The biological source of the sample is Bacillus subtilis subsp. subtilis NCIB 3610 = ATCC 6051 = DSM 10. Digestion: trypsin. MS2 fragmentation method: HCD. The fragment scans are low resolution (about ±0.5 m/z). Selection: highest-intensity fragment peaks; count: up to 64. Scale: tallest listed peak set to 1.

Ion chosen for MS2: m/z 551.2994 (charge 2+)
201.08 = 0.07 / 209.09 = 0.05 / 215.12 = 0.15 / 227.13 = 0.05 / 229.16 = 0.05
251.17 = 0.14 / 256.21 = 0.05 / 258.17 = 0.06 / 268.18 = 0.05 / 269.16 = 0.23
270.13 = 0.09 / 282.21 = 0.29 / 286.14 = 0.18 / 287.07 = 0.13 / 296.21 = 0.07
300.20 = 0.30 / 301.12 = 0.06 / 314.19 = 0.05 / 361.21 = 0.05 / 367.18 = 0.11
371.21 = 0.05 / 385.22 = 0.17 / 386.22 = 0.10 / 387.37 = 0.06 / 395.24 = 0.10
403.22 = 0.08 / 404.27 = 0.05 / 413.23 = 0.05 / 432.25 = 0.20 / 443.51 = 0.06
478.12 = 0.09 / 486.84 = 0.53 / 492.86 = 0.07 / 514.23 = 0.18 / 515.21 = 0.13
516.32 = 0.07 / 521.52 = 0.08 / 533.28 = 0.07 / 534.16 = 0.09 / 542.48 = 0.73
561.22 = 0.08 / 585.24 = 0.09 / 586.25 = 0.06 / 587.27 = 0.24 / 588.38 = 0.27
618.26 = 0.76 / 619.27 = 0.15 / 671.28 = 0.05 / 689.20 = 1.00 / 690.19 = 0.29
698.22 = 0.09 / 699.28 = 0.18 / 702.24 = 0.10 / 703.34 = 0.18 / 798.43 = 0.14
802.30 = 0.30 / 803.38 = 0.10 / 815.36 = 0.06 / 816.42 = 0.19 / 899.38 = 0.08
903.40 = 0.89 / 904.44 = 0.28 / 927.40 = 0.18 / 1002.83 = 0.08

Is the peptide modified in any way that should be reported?
No.

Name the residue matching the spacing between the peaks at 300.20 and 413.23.
gap=113.03; residue=leucine or isoleucine (L/I); residue mass=113.08

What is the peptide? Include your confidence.
#1 VVTLAGEAADR | firm

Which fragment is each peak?
mz,ion
361.21,y3
432.25,y4
561.22,y5
618.26,y6
689.20,y7
802.30,y8
903.40,y9
300.20,b3
413.23,b4
927.40,b10
671.28,y7-H2O
282.21,b3-H2O
395.24,b4-H2O
385.22,a4
899.38,a10
542.48,p-H2O²⁺
619.27,y6+i
690.19,y7+i
803.38,y8+i
904.44,y9+i